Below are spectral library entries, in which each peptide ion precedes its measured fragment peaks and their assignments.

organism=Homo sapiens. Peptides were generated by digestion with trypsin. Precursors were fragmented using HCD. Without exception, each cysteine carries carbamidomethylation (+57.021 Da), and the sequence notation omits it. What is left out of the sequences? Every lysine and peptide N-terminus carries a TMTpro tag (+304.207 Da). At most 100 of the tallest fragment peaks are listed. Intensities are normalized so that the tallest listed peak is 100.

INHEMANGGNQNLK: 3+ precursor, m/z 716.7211
110.071 50 Imm-H
136.076 3
172.072 3 int(NG)
175.119 12
226.083 3
227.755 4
230.170 14
232.178 3
233.182 6
243.108 7 int(NQ)
252.109 4 int(NH)
267.108 3 int(HE)
274.186 8
283.105 4
305.216 20 tag ion
321.207 19
322.242 3
326.692 4 b3-NH3 2+
334.702 3
335.204 50 b3 2+
377.215 3
381.151 3 int(NHE)
385.728 28
388.288 12
389.213 3
390.304 8 a1
390.719 4 b4-H2O 2+
391.214 5 b4-NH3 2+
394.750 3
399.225 3
399.692 4
399.725 100 b4 2+
418.299 19 b1
438.238 3
450.318 3
451.248 4
451.320 66 y1
456.734 3 b5-NH3 2+
461.307 4
465.245 28 b5 2+
495.750 22
500.763 17 b6 2+
532.342 54 b2
535.274 3
535.774 3
544.280 4
557.786 8 b7 2+
564.404 31 y2
574.389 4
586.293 10 b8 2+
586.816 5
600.818 11
606.293 8 b9-NH3 2+
614.806 6 b9 2+
640.810 2
641.406 7 a3
649.321 5
654.317 2
657.360 3
661.421 6 y3-NH3
663.314 6 b10-NH3 2+
669.401 21 b3
671.826 9 b10 2+
678.446 24 y3
680.342 3
684.905 16
689.422 3
700.882 3
727.342 5 b11-NH3 2+
736.360 3
770.449 5 a4
772.450 3
784.370 3 b12-NH3 2+
789.481 6 y4-NH3
798.441 24 b4
806.505 4 y4
845.403 3
886.498 2
920.540 3 y5
929.486 12 b5
977.567 4 y6
990.497 4
993.975 3
994.965 3
1000.527 11 b6
1017.570 4 y7-NH3
1034.593 5 y7
1114.567 6 b7
1202.646 3 y9-NH3
1207.665 4
1213.739 3
1228.615 4 b9
1255.636 2
1270.676 3
1271.652 7
1272.635 9
1273.651 9
1275.670 7
1277.693 8
1278.655 5
Match probability: 0.99

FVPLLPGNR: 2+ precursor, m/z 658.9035
110.071 26
112.087 6 Imm-R-NH3
115.087 2
120.081 12 Imm-F
136.075 4
155.081 5
157.108 2 y1-H2O
158.092 5 y1-NH3
159.091 14
175.118 28 y1
183.149 5
195.087 2
211.144 11
212.103 2
229.129 2
230.171 8
232.178 2
233.180 4
255.108 2
269.124 11 int(PGN)
272.135 7 y2-NH3
286.150 8
287.134 3
289.161 2 y2
305.215 12 tag ion
310.211 3 int(VPL)
312.130 2
324.228 8 int(PLL)
324.707 3
329.156 3 y3-NH3
341.145 2
362.220 2
366.177 4
383.203 13
391.214 2
394.224 2
409.182 10
418.300 2
423.295 2 int(VPLL)
424.288 16 a1
426.209 51 y4-NH3
443.235 42 y4
451.323 5
452.283 51 b1
468.277 8
472.762 8
496.286 2
500.771 4
501.272 21
523.357 9 a2
539.292 7 y5-NH3
543.816 3
551.351 51 b2
556.319 8 y5
557.814 5
588.651 2
588.983 2
614.366 2
648.403 3 b3
648.865 3
649.899 2 p-H2O 2+
650.395 2 p-NH3 2+
669.402 4 y6
678.425 4
685.441 2
706.424 2
713.433 4
714.435 4
717.447 2
718.449 2
719.453 3
733.492 9 a4
749.428 12 y7-NH3
761.487 27 b4
766.454 59 y7
807.457 11
846.575 4 a5
848.497 2 y8-NH3
865.522 19 y8
874.571 12 b5
899.492 2
1012.589 8
1066.606 2
1069.609 2
1084.622 7
1087.637 9
1137.636 5
1138.635 13
1142.647 8
1154.662 25
1155.661 80
1156.661 100
1159.671 55
1160.674 56
1161.677 63
1182.659 2
1183.661 3
1184.656 4
1185.662 5
1187.660 4
Match probability: 0.99